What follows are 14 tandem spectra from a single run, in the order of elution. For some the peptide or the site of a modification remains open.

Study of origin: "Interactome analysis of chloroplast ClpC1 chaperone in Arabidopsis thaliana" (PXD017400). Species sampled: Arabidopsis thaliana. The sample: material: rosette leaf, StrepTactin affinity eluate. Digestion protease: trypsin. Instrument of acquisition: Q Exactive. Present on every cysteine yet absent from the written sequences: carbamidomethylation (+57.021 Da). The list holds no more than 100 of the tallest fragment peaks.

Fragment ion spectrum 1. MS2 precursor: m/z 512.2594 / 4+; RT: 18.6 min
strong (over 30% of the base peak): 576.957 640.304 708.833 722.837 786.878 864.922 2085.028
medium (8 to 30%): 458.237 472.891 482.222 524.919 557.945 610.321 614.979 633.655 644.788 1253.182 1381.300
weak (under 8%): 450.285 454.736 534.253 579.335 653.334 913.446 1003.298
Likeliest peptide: FGLGVGVHNEEGRDEFRK, 90%
Monoisotopic mass: 2045.0079 Da
Fragment assignments:
y3 450.285
y11^3 472.891
y13^3 524.919
y14^3 557.945
y15^3 576.957
y17^3 633.655
y10^2 640.304
y11^2 708.833
y13^2 786.878
y15^2 864.922

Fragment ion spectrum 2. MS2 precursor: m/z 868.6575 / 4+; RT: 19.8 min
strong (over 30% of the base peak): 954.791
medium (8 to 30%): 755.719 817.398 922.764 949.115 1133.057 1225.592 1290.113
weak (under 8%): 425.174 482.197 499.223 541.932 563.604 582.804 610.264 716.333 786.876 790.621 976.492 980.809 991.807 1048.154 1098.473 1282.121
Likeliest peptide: [Gln->pyro-Glu]-QGQQGQPWEGQGQQGQQGFRDMHQKVEHVR, 60%
Fragment assignments:
b4 425.174
b5 482.197
b6 610.264
y21^3 817.398
y24^3 954.791
y16^2 976.492
y19^2 1133.057
y21^2 1225.592
y22^2 1290.113

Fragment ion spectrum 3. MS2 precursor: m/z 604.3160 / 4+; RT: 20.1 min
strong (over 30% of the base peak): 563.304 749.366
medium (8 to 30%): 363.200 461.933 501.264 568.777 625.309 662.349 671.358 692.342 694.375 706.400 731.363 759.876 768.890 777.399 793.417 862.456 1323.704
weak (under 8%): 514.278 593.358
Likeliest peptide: EKIGIKNEDINSPNLGETVSEK, 90%
Monoisotopic mass: 2413.2336 Da
Fragment assignments:
b9^2 514.278
y5 563.304
y17^3 625.309
b12-H2O^2 662.349
b12^2 671.358
y6 692.342
y7-H2O 731.363
y7 749.366
y8 862.456
b12-H2O 1323.704

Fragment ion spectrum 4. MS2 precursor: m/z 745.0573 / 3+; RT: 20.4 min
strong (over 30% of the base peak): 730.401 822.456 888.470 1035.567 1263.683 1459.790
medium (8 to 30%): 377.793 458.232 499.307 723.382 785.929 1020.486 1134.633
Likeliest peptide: TGGEITSQPVEVNVVSHPVQR, 90%
Monoisotopic mass: 2232.1499 Da
Fragment assignments:
b5 458.232
y4 499.307
y6 723.382
y13^2 730.401
y14-NH3^2 785.929
y7 822.456
y16^2 888.470
y9 1035.567
y10 1134.633
y11 1263.683
y13 1459.790

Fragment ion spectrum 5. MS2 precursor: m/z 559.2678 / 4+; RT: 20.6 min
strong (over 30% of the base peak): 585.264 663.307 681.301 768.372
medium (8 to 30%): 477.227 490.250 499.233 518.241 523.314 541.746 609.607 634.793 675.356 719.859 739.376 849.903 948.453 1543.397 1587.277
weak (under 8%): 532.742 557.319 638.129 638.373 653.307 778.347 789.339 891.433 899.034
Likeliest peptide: EAPTHYPLGVSEFSDRGESR, 90%
Monoisotopic mass: 2233.0400 Da
Fragment assignments:
y8^2 477.227
int(PTHY) 499.233
b5-H2O 518.241
y9-H2O^2 532.742
y9^2 541.746
y10^2 585.264
y11^2 634.793
y12^2 663.307
b6-H2O 681.301
y13^2 719.859
y14^2 768.372
b7-H2O 778.347
y7-NH3 789.339
y15^2 849.903
b8-H2O 891.433
b9-H2O 948.453

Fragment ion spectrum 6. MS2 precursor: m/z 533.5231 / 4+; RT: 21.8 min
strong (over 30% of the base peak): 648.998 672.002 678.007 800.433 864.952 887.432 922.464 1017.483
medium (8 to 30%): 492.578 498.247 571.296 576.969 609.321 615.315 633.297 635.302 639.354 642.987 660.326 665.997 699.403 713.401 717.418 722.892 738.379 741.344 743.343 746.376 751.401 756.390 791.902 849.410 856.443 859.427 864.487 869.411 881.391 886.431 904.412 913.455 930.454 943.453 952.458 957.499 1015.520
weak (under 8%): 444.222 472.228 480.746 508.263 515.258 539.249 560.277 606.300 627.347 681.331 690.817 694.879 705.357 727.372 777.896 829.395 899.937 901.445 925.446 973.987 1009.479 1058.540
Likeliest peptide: VSTDESDRLLKMEETLHK, 99%
Monoisotopic mass: 2130.0627 Da
Fragment assignments:
y7^2 444.222
y8^2 508.263
y14^3 576.969
y15^3 615.315
y5 627.347
y16^3 648.998
y17^3 678.007
y11^2 699.403
y6-H2O 738.379
y6 756.390
y13^2 800.433
y14-NH3^2 856.443
y14^2 864.952
y7-H2O 869.411
y7 887.432
y15-H2O^2 913.455
y15^2 922.464
y8 1015.520

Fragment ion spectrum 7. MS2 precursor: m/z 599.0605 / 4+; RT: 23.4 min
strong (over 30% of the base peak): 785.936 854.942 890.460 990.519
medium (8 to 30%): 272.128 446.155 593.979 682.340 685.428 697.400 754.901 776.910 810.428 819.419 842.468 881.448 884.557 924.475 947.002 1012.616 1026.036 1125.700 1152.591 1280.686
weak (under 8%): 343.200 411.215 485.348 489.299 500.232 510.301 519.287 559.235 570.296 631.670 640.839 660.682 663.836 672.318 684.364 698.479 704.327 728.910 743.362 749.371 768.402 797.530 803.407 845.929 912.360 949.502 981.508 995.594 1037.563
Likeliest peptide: AEAAASLAAEDLKDINKGDVTYK, 99%
Monoisotopic mass: 2392.2122 Da
Fragment assignments:
int(AASL) 343.200
y9^2 519.287
y15^3 570.296
y16^3 593.979
y17^3 631.670
y18^3 660.682
y6 682.340
y19^3 684.364
y13^2 754.901
y14^2 819.419
y15-H2O^2 845.929
y15^2 854.942
y16-H2O^2 881.448
y16^2 890.460
y8 924.475
y17^2 947.002
y18-H2O^2 981.508
y18^2 990.519
y19^2 1026.036
y9 1037.563
y10 1152.591
y11 1280.686
Apparently also in the isolation window: IINSDEIQSVVNPIKK/3 at m/z 599.68, with y4 485.348, b6 672.318, y7 797.530, y8 884.557, y9 1012.616, y10 1125.700

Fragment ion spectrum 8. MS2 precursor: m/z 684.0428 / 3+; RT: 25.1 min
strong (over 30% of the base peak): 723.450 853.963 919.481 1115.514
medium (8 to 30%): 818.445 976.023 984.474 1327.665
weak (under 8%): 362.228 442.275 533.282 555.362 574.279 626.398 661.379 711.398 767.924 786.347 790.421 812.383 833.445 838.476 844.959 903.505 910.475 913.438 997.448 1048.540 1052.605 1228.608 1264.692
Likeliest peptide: RALISSFGSEVIEKFPNR, 90%
Monoisotopic mass: 2049.1007 Da
Fragment assignments:
y4 533.282
y5 661.379
y6 790.421
y7 903.505
b10 1048.540

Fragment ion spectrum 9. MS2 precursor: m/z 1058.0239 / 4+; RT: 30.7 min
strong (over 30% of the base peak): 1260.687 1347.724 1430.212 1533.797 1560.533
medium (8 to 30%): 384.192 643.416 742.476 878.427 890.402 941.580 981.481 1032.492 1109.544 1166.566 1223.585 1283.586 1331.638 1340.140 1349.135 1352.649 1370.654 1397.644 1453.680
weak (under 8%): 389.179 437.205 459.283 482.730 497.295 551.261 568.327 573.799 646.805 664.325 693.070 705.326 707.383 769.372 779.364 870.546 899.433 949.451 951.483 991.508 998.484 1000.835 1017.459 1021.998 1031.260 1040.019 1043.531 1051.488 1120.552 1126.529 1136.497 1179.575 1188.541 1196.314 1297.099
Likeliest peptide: VFHLAGNNQQGGFGGSQQQQEQKNLWSGFDAQVIAQALK, 90%
Monoisotopic mass: 4228.0839 Da
Fragment assignments:
b9-NH3^2 482.730
b4 497.295
b5 568.327
y6 643.416
b14-H2O^2 705.326
y7 742.476
y8 870.546
b25^3 899.433
y9 941.580
b9 981.481
b10 1109.544
b11 1166.566
b12 1223.585
y12 1260.687
b24-NH3^2 1283.586
b25-NH3^2 1340.140
y13 1347.724
b13-H2O 1352.649
b13 1370.654
y26^2 1430.212
y14 1533.797

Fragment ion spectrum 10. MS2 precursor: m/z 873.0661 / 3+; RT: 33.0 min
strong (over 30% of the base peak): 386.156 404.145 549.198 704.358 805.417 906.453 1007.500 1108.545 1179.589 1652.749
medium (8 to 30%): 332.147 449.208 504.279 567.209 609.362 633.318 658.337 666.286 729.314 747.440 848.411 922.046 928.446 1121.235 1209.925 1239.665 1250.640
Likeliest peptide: [Acetyl]-METYVDAIGEDTAATTTTAETAANK, 99%
Monoisotopic mass: 2616.1749 Da
Fragment assignments:
b3 404.145
y5 504.279
b4-H2O 549.198
b4 567.209
y6 633.318
b5 666.286
y7 704.358
y8 805.417
y9 906.453
y10 1007.500
y11 1108.545
y12 1179.589
y13 1250.640
y17 1652.749

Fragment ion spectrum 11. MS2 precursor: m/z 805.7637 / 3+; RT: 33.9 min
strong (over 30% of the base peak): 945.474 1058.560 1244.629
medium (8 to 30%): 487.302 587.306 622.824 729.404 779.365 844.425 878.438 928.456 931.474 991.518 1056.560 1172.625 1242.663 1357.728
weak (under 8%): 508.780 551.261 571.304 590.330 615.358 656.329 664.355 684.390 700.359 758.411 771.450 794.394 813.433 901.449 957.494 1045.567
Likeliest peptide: TSVSGLEKELEALITDNQIQAR, 90%
Monoisotopic mass: 2414.2653 Da
Fragment assignments:
y4 487.302
b11^2 587.306
y5 615.358
b12^2 622.824
b7-H2O 656.329
y6 729.404
y7 844.425
y8-NH3 928.456
b9 931.474
y8 945.474
y9 1058.560
y11 1242.663
b12 1244.629
b13 1357.728

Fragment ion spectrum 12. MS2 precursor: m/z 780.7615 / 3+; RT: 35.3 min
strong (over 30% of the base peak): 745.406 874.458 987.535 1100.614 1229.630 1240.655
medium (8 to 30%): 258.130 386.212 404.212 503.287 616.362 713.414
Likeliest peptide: AKEIATVQQAAELIEELVQEK, 90%
Monoisotopic mass: 2339.2584 Da
Fragment assignments:
y3 404.212
y4 503.287
y5 616.362
b7 713.414
y6 745.406
y7 874.458
y8 987.535
y9 1100.614
b12 1240.655

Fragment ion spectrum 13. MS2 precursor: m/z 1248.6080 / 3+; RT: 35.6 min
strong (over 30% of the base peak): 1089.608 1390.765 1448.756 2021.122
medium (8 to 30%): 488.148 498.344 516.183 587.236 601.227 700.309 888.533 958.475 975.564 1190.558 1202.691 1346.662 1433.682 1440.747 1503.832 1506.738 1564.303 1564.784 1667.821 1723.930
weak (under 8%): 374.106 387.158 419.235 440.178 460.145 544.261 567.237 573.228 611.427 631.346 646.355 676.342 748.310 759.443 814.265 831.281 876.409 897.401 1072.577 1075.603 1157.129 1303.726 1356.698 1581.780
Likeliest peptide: CTENLDDPSDADVYKPSLGYISTLNSYNLPILR, 90%
Monoisotopic mass: 3742.8036 Da
Fragment assignments:
b4-NH3 488.148
y4 498.344
b5-NH3 601.227
y5 611.427
int(PSLGYI) 631.346
b7-NH3 831.281
y7 888.533
y8 975.564
y9-NH3 1072.577
y9 1089.608
y10 1202.691
y11 1303.726
y24^2 1356.698
y12 1390.765
y26^2 1448.756
y13 1503.832
y15 1723.930
y18 2021.122

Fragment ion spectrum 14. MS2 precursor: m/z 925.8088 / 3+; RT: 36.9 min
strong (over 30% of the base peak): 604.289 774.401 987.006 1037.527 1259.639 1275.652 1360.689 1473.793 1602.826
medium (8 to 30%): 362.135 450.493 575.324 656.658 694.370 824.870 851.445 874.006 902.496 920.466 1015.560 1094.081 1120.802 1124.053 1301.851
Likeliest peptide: QVMETLTGDVVELTEDIKAVGDDVAK, 90%
Monoisotopic mass: 2774.3896 Da
Fragment assignments:
int(MET) 362.135
y6 604.289
y8 774.401
y16^2 851.445
y9 902.496
y19^2 987.006
y10 1015.560
y20^2 1037.527
y21^2 1094.081
y12 1259.639
y13 1360.689
y14 1473.793
y15 1602.826